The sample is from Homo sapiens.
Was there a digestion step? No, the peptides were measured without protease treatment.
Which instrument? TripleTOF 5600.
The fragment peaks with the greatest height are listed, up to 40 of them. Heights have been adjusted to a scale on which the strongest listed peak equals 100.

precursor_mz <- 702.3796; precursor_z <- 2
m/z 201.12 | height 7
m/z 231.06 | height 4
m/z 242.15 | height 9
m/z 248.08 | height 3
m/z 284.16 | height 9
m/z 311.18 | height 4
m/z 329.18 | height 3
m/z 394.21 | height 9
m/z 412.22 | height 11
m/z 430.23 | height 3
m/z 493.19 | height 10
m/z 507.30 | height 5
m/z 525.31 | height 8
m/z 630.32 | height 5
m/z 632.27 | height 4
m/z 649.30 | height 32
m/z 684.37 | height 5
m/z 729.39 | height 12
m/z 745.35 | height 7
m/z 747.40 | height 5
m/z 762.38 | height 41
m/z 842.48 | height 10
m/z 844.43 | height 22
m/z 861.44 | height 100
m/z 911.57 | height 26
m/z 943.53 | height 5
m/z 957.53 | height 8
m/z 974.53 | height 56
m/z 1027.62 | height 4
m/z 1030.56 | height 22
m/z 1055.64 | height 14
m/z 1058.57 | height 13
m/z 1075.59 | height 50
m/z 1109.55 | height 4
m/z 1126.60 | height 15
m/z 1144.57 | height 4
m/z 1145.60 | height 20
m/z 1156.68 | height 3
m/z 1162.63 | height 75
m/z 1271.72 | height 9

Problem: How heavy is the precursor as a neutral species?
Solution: Evaluating 2 × (m/z − 1.00728) gives 1402.745 Da.

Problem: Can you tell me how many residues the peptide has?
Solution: Residue count: 14.

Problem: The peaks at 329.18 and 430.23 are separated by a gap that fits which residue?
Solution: Here the gap is 101.05, a match for threonine (T) with its residue mass of 101.05.

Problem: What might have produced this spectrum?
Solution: GAISTIVLRGSTDN
Match probability: 99%

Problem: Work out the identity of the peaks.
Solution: 231.06 [y2-NH3] | 242.15 [b3] | 248.08 [y2] | 311.18 [b4-H2O] | 329.18 [b4] | 412.22 [b5-H2O] | 430.23 [b5] | 493.19 [y5] | 525.31 [b6-H2O] | 632.27 [y6-NH3] | 649.30 [y6] | 745.35 [y7-NH3] | 762.38 [y7] | 844.43 [y8-NH3] | 861.44 [y8] | 911.57 [b9] | 957.53 [y9-NH3] | 974.53 [y9] | 1055.64 [b11] | 1058.57 [y10-NH3] | 1075.59 [y10] | 1144.57 [y11-H2O] | 1145.60 [y11-NH3] | 1156.68 [b12] | 1162.63 [y11] | 1271.72 [b13]

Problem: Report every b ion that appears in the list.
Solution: b3, b4, b5, b9, b11, b12 and b13.

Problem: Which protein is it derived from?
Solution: T-complex protein 1 subunit theta (CCT8, P50990), residues 370 to 383.

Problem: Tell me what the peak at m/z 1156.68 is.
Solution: That's b12 at m/z 1156.68, in other words the first 12 residues (GAISTIVLRGST), charge 1+.

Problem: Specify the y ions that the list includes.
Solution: y2, y5, y6, y7, y8, y9, y10 and y11.